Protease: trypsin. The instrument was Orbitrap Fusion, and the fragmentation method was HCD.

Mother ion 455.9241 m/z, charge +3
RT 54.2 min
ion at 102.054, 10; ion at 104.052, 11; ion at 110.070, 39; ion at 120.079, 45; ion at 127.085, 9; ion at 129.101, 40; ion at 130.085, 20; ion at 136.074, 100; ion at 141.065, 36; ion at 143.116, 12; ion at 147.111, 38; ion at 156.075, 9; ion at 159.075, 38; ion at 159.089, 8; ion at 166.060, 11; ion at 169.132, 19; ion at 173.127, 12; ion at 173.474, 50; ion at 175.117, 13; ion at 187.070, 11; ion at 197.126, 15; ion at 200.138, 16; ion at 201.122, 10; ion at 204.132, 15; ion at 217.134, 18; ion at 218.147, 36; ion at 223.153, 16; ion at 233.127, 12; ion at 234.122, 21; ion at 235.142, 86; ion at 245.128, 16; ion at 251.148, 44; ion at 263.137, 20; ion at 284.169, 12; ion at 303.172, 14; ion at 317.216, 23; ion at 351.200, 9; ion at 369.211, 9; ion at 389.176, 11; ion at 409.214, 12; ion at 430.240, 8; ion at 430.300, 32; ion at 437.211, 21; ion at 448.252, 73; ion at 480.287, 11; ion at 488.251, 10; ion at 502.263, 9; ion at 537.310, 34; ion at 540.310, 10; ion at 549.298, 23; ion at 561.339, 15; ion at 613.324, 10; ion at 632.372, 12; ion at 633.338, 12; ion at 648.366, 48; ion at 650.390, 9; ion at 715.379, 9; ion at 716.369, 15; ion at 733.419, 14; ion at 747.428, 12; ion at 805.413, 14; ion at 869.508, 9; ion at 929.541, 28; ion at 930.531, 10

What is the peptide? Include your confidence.
GELHPVTAMLVAK
Reliability: 0.99

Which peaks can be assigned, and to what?
147.111 [y1]; 218.147 [y2]; 317.216 [y3]; 430.300 [y4]; 561.339 [y5]; 632.372 [y6]; 733.419 [y7]; 929.541 [y9]; 187.070 [b2]; 437.211 [b4]; 633.338 [b6]; 805.413 [b8]; 129.101 [y1-H2O]; 130.085 [y1-NH3]; 200.138 [y2-H2O]; 201.122 [y2-NH3]; 716.369 [b7-H2O]; 159.075 [a2]; 409.214 [a4]; 369.211 [internal PVTA]; 102.054 [imm E]; 104.052 [imm M]; 110.070 [imm H]